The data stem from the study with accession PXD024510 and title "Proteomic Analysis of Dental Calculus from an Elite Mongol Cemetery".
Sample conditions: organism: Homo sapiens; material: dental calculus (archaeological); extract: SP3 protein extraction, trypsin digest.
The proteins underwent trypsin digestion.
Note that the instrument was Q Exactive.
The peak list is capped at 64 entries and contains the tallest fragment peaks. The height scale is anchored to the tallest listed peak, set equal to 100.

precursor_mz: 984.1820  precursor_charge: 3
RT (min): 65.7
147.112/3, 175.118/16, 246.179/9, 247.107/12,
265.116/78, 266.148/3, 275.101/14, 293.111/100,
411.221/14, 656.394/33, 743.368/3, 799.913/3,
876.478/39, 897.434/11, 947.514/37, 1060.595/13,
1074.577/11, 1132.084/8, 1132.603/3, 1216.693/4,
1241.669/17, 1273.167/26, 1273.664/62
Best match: EYIPSVDAGVRDAM(+15.99)LTGVLAGYPVVDVK (fairly confident, 90%)
Modified residues: oxidation on M14
Formula: C132H212N32O42S
Calculated monoisotopic mass: 2949.5158 Da
Bond coverage: 9 of 27
Observed mass: 2949.524 Da
Residues the ladder does not order: E1-Y2, P4-T16, G17-V18, G21-Y22, P23-D26
Fragment annotation: 293.111 b2; 265.116 a2; 1273.664 y25^2 iso1; 876.478 y8; 947.514 y9; 656.394 y6; 1273.167 y25^2; 411.221 int(PVVD); 275.101 b2-H2O; 1060.595 y10; 246.179 y2; 1216.693 y12; 147.112 y1